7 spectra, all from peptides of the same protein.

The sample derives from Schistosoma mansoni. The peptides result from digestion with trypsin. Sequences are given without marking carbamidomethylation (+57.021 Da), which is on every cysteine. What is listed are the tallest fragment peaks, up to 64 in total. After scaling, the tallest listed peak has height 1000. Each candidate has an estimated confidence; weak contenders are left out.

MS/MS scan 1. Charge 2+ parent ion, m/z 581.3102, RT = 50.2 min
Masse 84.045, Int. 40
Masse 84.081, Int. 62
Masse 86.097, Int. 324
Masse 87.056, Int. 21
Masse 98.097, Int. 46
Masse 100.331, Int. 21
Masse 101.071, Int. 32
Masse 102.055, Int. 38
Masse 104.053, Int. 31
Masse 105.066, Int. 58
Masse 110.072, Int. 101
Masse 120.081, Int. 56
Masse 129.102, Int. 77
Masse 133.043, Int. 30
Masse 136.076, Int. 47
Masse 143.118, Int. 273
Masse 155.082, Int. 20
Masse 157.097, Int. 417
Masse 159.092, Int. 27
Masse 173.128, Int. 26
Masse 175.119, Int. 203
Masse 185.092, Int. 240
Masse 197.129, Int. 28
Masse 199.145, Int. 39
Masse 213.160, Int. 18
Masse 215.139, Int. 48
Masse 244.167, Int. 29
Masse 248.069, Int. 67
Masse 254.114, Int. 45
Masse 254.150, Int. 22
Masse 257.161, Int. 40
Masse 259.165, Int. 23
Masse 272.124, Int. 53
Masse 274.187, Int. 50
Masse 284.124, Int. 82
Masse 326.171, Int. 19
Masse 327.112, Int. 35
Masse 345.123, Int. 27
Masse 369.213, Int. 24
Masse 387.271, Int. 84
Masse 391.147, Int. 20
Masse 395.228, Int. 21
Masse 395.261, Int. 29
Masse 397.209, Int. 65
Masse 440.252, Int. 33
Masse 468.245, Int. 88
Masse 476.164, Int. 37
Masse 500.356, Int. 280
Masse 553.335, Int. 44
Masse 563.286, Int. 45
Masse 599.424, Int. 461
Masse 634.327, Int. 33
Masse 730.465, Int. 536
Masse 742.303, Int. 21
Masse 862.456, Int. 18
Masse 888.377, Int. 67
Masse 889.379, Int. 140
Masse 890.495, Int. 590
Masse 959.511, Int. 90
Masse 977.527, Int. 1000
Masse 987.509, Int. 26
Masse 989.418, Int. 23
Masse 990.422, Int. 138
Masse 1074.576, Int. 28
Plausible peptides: {"SPSCMVLLVR": "very strong, 99%"}
Matched peaks:
imm L/I 86.097
imm M 104.053
imm C(cam) 133.043
a2 157.097
y1 175.119
b2 185.092
internal VL 213.160
internal SC 248.069
b3-H2O 254.114
y2-NH3 257.161
b3 272.124
y2 274.187
internal PSC-H2O 327.112
internal PSC 345.123
y3 387.271
internal CMV 391.147
internal PSCM 476.164
y4 500.356
y5 599.424
y6 730.465
y7 890.495
y8-H2O 959.511
y8 977.527
b9 987.509
y9 1074.576

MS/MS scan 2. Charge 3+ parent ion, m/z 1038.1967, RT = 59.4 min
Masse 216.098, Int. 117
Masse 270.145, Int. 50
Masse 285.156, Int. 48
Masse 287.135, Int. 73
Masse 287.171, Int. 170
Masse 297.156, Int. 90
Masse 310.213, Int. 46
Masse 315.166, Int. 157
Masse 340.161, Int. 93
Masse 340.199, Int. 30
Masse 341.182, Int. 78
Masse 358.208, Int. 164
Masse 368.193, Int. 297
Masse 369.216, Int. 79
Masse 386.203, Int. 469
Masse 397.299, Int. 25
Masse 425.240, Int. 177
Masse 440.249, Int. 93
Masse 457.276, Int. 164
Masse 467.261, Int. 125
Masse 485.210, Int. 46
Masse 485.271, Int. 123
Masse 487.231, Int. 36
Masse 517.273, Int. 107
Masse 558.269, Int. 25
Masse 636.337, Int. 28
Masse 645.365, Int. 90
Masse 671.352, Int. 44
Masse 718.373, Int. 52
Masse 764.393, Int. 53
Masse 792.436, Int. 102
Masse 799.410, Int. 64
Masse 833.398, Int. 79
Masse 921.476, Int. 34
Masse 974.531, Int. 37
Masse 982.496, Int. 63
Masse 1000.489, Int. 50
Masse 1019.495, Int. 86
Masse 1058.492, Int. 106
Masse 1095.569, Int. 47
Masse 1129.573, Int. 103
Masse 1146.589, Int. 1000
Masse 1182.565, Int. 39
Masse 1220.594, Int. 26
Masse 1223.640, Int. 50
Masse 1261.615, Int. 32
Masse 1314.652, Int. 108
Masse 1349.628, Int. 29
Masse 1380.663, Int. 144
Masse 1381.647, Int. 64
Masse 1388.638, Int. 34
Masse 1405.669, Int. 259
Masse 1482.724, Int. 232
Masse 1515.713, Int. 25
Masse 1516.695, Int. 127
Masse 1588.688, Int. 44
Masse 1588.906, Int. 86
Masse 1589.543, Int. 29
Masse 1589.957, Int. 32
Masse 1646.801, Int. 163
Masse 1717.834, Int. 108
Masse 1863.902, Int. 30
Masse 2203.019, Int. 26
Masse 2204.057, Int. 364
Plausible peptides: {"TGGVAVPLVDPNQFALQGSDPQEFKNQQK": "very strong, 99%"}
Matched peaks:
b3 216.098
internal GGVA 285.156
a4 287.171
b4-H2O 297.156
internal VPL 310.213
b4 315.166
internal PNQ 340.161
a5 358.208
b5-H2O 368.193
b5 386.203
internal PLVD 425.240
a6 457.276
b6-H2O 467.261
b6 485.271
internal PNQF 487.231
y4 517.273
internal PNQFA 558.269
internal PLVDPN 636.337
y5 645.365
internal PNQFAL 671.352
y6 792.436
y7 921.476
y9-NH3 1129.573
y9 1146.589
y10 1261.615
y23²⁺ 1314.652
y12-NH3 1388.638
y12 1405.669
y13-H2O 1515.713
y13-NH3 1516.695
y14 1646.801
y15 1717.834
y19 2204.057

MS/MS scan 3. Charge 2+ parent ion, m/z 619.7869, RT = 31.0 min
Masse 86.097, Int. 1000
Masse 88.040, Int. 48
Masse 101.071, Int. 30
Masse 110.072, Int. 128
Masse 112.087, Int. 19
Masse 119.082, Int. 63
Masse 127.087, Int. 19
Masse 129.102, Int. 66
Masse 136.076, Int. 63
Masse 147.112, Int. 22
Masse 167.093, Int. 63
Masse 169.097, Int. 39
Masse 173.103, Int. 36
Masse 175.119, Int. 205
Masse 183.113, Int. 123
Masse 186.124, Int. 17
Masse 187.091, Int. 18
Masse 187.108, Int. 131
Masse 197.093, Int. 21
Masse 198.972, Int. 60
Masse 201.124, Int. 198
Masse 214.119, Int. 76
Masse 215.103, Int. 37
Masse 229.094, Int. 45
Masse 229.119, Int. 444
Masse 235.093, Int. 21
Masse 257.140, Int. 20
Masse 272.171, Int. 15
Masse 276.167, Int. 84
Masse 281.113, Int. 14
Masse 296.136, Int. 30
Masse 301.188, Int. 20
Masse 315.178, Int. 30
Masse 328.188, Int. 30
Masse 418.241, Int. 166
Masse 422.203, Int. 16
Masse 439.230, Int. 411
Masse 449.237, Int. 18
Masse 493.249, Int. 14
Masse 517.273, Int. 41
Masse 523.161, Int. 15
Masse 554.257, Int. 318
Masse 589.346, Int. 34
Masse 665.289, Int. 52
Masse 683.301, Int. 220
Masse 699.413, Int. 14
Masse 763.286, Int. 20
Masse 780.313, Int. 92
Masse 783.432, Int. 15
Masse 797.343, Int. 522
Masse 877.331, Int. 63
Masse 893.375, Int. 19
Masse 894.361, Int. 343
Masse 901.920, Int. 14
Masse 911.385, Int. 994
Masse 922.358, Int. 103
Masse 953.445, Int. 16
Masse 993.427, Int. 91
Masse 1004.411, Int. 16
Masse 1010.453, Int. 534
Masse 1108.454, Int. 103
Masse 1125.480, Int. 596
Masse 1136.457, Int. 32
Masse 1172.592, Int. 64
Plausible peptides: {"IDVNNEDYTR": "very strong, 99%"}
Matched peaks:
imm L/I 86.097
imm D 88.040
imm R-NH3 112.087
imm Y 136.076
y1 175.119
internal VN-CO 186.124
internal DV-CO 187.108
a2 201.124
internal VN 214.119
internal DV 215.103
internal NN 229.094
b2 229.119
y2 276.167
b3 328.188
y3-NH3 422.203
y3 439.230
y4 554.257
y5-H2O 665.289
y5 683.301
y6-NH3 780.313
y6 797.343
y7-H2O 893.375
y7-NH3 894.361
y7 911.385
y8-NH3 993.427
y8 1010.453
y9-NH3 1108.454
y9 1125.480

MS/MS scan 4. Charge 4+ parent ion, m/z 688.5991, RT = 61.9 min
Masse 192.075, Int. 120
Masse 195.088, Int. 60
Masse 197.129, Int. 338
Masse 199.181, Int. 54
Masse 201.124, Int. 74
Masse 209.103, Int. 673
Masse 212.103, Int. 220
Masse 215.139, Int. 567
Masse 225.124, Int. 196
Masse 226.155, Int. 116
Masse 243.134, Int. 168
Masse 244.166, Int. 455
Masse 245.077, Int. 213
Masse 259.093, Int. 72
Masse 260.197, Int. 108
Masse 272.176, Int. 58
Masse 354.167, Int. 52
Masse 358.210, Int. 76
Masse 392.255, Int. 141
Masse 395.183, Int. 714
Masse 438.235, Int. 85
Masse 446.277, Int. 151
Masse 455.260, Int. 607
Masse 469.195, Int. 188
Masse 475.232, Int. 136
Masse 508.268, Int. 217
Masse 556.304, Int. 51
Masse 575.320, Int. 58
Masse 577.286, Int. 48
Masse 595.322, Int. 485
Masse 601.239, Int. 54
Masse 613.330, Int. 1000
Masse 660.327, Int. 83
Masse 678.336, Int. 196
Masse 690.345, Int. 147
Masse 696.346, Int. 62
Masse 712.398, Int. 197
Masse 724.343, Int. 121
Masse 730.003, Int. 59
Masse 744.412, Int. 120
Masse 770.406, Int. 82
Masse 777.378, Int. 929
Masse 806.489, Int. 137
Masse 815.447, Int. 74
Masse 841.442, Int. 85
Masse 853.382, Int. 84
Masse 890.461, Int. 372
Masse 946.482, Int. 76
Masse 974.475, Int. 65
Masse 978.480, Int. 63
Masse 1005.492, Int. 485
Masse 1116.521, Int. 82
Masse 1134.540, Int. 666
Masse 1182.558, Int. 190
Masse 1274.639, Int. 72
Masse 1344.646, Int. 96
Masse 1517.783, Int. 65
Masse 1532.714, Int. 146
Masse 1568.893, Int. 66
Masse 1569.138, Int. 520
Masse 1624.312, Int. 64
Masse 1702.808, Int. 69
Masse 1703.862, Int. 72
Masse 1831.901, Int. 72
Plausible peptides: {"AHWLSTPNAYLREEIEEVGTPNPK": "very strong, 99%"}
Matched peaks:
b2 209.103
y2-H2O 226.155
y2 244.166
y3 358.210
b3 395.183
y4-NH3 438.235
y4 455.260
b4 508.268
y5 556.304
b5-H2O 577.286
y6-H2O 595.322
y6 613.330
b6-H2O 678.336
b6 696.346
y7 712.398
y8 841.442
b9 978.480

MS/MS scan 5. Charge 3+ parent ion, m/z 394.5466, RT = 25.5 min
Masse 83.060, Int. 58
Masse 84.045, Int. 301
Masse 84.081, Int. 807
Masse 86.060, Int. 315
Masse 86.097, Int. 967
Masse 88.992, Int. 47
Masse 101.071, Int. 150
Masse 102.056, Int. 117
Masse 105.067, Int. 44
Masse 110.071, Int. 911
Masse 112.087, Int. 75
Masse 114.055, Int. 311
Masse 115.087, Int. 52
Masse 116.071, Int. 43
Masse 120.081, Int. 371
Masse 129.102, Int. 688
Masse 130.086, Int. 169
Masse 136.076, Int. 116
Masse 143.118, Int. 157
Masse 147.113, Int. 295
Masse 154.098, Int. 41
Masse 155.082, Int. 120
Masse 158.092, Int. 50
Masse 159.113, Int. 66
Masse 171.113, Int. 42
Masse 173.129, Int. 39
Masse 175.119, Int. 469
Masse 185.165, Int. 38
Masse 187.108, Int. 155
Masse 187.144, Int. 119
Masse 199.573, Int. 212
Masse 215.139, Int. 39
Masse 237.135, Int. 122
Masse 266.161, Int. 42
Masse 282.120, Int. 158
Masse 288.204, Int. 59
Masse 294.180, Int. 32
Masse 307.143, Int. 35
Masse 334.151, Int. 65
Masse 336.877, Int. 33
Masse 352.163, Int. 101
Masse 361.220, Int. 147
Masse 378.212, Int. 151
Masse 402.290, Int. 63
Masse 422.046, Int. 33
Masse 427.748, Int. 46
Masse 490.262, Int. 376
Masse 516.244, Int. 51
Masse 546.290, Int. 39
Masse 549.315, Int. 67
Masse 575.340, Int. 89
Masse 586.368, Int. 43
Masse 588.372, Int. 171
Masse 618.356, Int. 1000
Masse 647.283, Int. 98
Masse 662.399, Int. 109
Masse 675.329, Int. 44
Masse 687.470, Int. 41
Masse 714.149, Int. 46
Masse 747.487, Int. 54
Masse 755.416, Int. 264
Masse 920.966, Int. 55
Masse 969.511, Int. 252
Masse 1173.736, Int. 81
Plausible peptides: {"[Acetyl]-AVDVHKEVSR": "very strong, 99%"}
Matched peaks:
imm E-H2O 84.045
imm K-NH3 84.081
a1 86.060
imm E 102.056
imm H 110.071
imm R-NH3 112.087
b1 114.055
y1-NH3 158.092
y1 175.119
internal DVH 352.163
y3 361.220
y6²⁺ 378.212
y7²⁺ 427.748
y4 490.262
y5 618.356
y6 755.416
y8 969.511

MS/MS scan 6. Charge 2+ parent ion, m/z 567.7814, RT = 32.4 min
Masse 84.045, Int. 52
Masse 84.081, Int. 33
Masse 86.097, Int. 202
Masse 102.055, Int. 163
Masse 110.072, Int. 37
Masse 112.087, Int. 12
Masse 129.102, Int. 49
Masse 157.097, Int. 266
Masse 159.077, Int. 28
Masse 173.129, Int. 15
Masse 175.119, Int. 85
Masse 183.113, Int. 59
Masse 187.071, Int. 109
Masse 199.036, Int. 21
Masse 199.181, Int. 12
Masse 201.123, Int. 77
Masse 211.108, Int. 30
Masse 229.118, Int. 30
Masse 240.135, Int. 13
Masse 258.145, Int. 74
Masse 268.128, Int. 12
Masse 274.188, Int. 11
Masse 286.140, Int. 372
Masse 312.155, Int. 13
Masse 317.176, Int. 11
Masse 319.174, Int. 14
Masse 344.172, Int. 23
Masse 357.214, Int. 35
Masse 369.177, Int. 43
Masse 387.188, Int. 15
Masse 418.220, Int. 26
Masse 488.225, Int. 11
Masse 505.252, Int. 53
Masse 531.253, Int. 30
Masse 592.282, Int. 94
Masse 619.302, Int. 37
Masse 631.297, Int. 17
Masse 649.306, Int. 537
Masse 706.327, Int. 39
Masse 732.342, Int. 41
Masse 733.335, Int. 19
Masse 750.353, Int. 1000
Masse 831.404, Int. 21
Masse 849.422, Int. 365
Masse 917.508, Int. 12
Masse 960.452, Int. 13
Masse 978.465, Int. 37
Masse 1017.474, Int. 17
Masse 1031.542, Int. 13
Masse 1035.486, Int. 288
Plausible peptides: {"VGEVTGSSGWR": "very strong, 99%"}
Matched peaks:
imm E-H2O 84.045
imm E 102.055
imm R-NH3 112.087
a2 129.102
b2 157.097
internal TG 159.077
internal VT-CO 173.129
y1 175.119
internal VT-H2O 183.113
internal GE 187.071
internal VT 201.123
internal EV-H2O 211.108
internal EV 229.118
a3 258.145
b3-H2O 268.128
b3 286.140
y2-NH3 344.172
internal GEVT 387.188
y3 418.220
y4-NH3 488.225
y4 505.252
y5 592.282
y6-H2O 631.297
y6 649.306
y7-H2O 732.342
y7 750.353
y8-H2O 831.404
y8 849.422
y9 978.465
y10-H2O 1017.474
y10 1035.486

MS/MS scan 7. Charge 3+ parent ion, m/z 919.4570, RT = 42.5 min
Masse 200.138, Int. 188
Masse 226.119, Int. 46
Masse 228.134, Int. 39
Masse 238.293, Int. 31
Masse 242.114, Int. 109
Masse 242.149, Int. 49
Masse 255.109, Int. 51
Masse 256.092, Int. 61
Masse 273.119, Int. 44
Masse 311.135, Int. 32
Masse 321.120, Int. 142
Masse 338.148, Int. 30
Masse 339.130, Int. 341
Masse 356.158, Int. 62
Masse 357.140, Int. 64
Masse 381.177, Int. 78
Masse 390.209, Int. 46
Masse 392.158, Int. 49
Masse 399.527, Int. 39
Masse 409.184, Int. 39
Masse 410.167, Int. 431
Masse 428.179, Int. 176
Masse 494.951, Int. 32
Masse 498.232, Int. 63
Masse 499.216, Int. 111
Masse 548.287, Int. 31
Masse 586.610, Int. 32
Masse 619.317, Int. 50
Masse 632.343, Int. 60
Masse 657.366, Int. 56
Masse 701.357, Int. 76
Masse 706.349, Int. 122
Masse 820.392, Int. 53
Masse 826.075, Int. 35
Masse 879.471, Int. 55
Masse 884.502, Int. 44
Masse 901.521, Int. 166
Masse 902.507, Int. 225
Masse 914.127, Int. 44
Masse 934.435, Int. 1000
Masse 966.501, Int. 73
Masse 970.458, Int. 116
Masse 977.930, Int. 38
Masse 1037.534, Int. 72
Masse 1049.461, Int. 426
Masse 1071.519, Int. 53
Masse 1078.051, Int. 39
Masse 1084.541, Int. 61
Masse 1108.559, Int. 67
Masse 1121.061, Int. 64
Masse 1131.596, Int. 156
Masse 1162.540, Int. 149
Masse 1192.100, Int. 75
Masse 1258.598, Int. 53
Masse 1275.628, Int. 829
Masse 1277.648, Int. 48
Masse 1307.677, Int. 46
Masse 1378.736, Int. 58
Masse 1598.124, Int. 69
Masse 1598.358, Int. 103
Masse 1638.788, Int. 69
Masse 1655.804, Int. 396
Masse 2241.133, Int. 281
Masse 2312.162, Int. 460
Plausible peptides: {"QGSTAASTLQRPPADLLDNNSTQQSR": "very strong, 99%"}
Matched peaks:
internal LQ 242.149
b3-H2O 255.109
b3-NH3 256.092
b3 273.119
b4-H2O 356.158
b4-NH3 357.140
internal PPAD 381.177
y3 390.209
b5-NH3 428.179
b6-H2O 498.232
b6-NH3 499.216
y5 619.317
y6 706.349
y7 820.392
y8 934.435
y9 1049.461
b11-NH3 1084.541
y20²⁺ 1121.061
y10 1162.540
y22²⁺ 1192.100
y11-NH3 1258.598
y11 1275.628
y15 1655.804
y20 2241.133
y21 2312.162

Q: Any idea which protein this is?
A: Adducin related protein (G4V7X9).

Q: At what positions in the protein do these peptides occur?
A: AVDVHKEVSR (2-11), IDVNNEDYTR (18-27), SPSCMVLLVR (294-303), VGEVTGSSGWR (367-377), QGSTAASTLQRPPADLLDNNSTQQSR (408-433), AHWLSTPNAYLREEIEEVGTPNPK (492-515), TGGVAVPLVDPNQFALQGSDPQEFKNQQK (531-559).

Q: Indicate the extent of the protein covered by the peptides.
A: 120 of the 779 residues, or 15%.